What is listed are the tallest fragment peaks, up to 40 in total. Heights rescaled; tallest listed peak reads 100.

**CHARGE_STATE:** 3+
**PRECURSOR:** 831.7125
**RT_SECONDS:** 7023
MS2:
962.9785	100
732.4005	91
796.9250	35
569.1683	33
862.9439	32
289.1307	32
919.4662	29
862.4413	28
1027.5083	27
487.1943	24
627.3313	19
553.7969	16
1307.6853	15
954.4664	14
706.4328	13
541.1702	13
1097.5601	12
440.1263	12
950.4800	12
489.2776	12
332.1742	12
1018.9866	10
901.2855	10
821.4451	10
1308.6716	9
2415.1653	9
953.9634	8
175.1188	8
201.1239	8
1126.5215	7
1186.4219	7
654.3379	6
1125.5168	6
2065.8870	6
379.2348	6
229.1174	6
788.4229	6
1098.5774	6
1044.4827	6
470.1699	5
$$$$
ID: KC(+57.02)C(+47.98)ESNMEPLFEGYIEALRR (75%)
Neutral mass: 2492.116 Da
What each peak is:
* 175.12 = y1
* 289.13 = b2
* 379.23 = y6²⁺
* 440.13 = b3
* 489.28 = y8²⁺
* 541.17 = a4
* 553.80 = y9²⁺
* 569.17 = b4
* 627.33 = y10²⁺
* 732.40 = y12²⁺
* 788.42 = y13-NH3²⁺
* 796.93 = y13²⁺
* 862.44 = y14²⁺
* 862.94 = y14²⁺ 13C
* 901.29 = b7
* 919.47 = y15²⁺
* 953.96 = y16-H2O²⁺
* 954.47 = y16-NH3²⁺
* 962.98 = y16²⁺
* 1018.99 = y17-NH3²⁺
* 1027.51 = y17²⁺

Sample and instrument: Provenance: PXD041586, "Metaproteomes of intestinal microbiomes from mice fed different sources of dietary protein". Conditions of this sample: strain: C57BL/6J; material: feces; treatment: 20% casein protein diet. For digestion, trypsin was used. Recorded with HCD fragmentation (instrument: Q Exactive HF).